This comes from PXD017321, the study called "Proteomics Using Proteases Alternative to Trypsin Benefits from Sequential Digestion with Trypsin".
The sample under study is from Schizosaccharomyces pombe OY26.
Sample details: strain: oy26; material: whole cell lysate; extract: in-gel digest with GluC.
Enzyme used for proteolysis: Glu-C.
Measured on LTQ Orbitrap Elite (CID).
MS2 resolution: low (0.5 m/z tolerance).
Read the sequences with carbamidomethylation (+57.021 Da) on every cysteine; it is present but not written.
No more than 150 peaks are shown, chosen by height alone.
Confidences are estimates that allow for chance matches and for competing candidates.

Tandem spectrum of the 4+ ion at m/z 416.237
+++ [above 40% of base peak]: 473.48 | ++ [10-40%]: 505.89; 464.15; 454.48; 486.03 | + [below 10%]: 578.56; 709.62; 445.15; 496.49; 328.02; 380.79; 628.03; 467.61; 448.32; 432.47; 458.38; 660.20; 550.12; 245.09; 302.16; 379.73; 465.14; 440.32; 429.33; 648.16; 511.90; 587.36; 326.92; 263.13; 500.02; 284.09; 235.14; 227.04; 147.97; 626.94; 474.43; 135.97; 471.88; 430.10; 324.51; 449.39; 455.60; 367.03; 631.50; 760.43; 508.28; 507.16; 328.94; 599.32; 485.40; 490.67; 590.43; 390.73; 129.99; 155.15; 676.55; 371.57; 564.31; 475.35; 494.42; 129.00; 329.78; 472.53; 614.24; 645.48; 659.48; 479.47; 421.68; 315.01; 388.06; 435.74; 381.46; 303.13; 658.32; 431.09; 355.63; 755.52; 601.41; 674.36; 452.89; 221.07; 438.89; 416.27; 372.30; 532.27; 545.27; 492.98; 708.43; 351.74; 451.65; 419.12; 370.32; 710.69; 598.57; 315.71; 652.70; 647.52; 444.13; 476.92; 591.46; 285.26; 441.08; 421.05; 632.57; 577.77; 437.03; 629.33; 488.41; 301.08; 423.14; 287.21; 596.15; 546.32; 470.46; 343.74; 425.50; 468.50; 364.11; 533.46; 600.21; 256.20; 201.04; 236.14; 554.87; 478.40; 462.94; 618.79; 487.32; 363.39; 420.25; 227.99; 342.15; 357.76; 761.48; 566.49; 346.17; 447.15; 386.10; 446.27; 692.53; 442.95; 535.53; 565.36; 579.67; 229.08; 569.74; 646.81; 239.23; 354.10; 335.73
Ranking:
1. AGKKFDLPLKVYGPE (prob. 99%)
Modified residues: none
Matched intensity: 52%
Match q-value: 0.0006
Species: Schizosaccharomyces pombe
Order taken from the database: A1-L7, V11-Y12
Assignments:
- y2, 245.09
- y3, 302.16
- b7^2+, 380.79
- b8^2+, 429.33
- b9^2+, 486.03
- b10^2+, 550.12
- b12^3+, 454.48
- b13^2+, 709.62
- b13^3+, 473.48
- b14^3+, 505.89